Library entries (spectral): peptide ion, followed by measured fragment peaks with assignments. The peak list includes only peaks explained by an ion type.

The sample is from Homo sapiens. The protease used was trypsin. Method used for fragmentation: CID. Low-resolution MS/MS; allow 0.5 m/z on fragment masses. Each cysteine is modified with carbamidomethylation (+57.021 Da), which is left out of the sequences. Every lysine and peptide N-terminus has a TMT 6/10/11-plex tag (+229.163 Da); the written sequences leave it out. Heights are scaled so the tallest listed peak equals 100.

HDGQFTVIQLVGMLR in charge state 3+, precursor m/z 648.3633
(476.2) 78 <y4>
(477.1) 29 <y4 13C>
(507.9) 40 <b7^2>
(564.2) 38 <b8^2>
(575.2) 42 <y5>
(628.7) 34 <b9^2>
(685.3) 100 <b10^2>
(734.6) 64 <b11^2>
(763.1) 34 <b12^2>
Assignment confidence: high

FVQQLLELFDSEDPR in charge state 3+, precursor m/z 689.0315
(272.2) 70 <y2>
(387.1) 25 <y3>
(423.3) 22 <b5^2>
(489.5) 20 <y8^2>
(516.1) 21 <y4>
(544.3) 95 <b7^2>
(587.2) 65 <b3-NH3>
(600.9) 100 <b8^2>
(603.2) 30 <y5>
(604.2) 57 <b3>
(674.5) 76 <b9^2>
(718.2) 49 <y6>
(775.4) 24 <b11^2>
(831.0) 19 <b12-H2O^2>
(845.4) 34 <b5>
(865.2) 59 <y7>
(946.1) 38 <b14^2>
(1087.5) 27 <b7>
Assignment confidence: very high

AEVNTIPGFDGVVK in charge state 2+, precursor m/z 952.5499
(376.3) 11 <y1>
(430.2) 10 <b2>
(475.3) 9 <y2>
(529.2) 7 <b3>
(631.3) 44 <y4>
(632.3) 8 <y4 13C>
(643.3) 11 <b4>
(716.3) 4 <a5>
(726.3) 9 <b5-H2O>
(744.3) 27 <b5>
(745.3) 5 <b5 13C>
(746.3) 5 <y5>
(829.4) 11 <a6>
(839.3) 21 <b6-H2O>
(857.3) 57 <b6>
(858.4) 10 <b6 13C>
(943.8) 12 <precursor-H2O^2>
(1047.6) 100 <y8>
(1160.8) 9 <y9>
(1261.6) 4 <y10>
(1273.6) 21 <b10>
(1274.8) 10 <b10 13C>
(1375.7) 6 <y11>
(1376.8) 4 <y11 13C>
(1474.8) 4 <y12>
(1528.9) 6 <b13>
Assignment confidence: very high

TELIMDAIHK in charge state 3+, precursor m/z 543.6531
(257.1) 61 <y2^2>
(313.6) 12 <y3^2>
(349.2) 25 <y4^2>
(353.0) 9 <y7^3>
(376.2) 83 <y1>
(377.3) 11 <y1 13C>
(460.2) 8 <b2>
(502.3) 8 <b7^2>
(513.2) 100 <y2>
(514.1) 22 <y2 13C>
(537.7) 21 <precursor-H2O^3>
(573.2) 15 <b3>
(626.2) 16 <y3>
(627.4) 31 <b9^2>
(686.3) 50 <b4>
(932.4) 28 <b6>
(1003.4) 34 <b7>
(1004.5) 10 <b7 13C>
(1116.4) 24 <b8>
(1117.5) 11 <b8 13C>
Assignment confidence: very high

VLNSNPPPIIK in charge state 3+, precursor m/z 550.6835
(376.3) 11 <y1>
(379.3) 5 <b5^2>
(399.0) 9 <y5^2>
(427.9) 9 <b6^2>
(447.4) 100 <y6^2>
(476.4) 5 <b7^2>
(489.3) 6 <y2>
(504.3) 3 <y7^2>
(581.3) 4 <b9^2>
(637.9) 7 <b10^2>
(699.4) 8 <y4>
(757.3) 49 <b5>
(758.5) 11 <b5 13C>
(796.4) 13 <y5>
(797.4) 4 <y5 13C>
Assignment confidence: very high